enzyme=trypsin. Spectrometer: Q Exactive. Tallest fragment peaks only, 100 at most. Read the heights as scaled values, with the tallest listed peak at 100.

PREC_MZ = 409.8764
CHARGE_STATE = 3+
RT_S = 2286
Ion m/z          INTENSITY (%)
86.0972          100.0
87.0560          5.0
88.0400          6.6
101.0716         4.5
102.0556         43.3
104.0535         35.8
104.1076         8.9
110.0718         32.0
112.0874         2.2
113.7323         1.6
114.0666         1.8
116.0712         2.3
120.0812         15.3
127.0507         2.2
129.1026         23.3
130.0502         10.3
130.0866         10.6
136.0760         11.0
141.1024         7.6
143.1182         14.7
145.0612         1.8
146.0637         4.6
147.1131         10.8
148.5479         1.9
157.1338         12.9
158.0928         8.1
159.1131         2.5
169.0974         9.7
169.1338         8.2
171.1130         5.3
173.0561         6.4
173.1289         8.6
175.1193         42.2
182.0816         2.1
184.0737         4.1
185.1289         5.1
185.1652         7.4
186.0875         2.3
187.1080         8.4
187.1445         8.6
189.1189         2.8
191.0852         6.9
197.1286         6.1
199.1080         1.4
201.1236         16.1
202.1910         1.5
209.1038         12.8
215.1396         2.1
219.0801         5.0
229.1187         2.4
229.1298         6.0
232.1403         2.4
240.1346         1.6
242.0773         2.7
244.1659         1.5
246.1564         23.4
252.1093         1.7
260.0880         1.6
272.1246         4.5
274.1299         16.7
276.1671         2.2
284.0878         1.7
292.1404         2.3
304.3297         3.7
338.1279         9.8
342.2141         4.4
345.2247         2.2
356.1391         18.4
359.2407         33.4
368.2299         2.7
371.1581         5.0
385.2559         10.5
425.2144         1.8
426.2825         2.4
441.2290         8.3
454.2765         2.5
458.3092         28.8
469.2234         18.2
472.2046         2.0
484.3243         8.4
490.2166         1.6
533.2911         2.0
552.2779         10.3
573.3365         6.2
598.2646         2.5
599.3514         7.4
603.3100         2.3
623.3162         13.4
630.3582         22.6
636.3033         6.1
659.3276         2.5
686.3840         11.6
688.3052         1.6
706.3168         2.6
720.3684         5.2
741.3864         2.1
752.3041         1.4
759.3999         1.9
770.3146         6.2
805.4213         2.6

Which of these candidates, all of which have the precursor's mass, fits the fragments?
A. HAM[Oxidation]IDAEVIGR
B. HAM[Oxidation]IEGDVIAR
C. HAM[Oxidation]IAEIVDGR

Answer: B, HAM[Oxidation]IEGDVIAR.

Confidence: 0.99
Fragment assignments:
* 86.0972 = immonium L/I
* 102.0556 = immonium E
* 175.1193 = y1
* 104.0535 = immonium M
* 359.2407 = y3
* 110.0718 = immonium H
* 458.3092 = y4
* 246.1564 = y2
* 630.3582 = y6
* 356.1391 = b3
* 469.2234 = b4
* 157.1338 = IA-CO internal
* 209.1038 = b2
* 338.1279 = b3-H2O
* 441.2290 = a4
* 158.0928 = y1-NH3
* 191.0852 = AM[Oxidation]-CO internal
* 88.0400 = immonium D
* 173.0561 = GD internal
* 770.3146 = b7
* 573.3365 = y5
* 229.1298 = y2-NH3
* 185.1289 = IA internal
* 219.0801 = AM[Oxidation] internal
* 272.1246 = GDV internal
* 342.2141 = y3-NH3
* 706.3168 = b7-CH4SO
* 598.2646 = b5
* 292.1404 = b3-CH4SO
* 112.0874 = immonium R-NH3
* 741.3864 = y7-H2O
* 759.3999 = y7
* 145.0612 = GD-CO internal
* 752.3041 = b7-H2O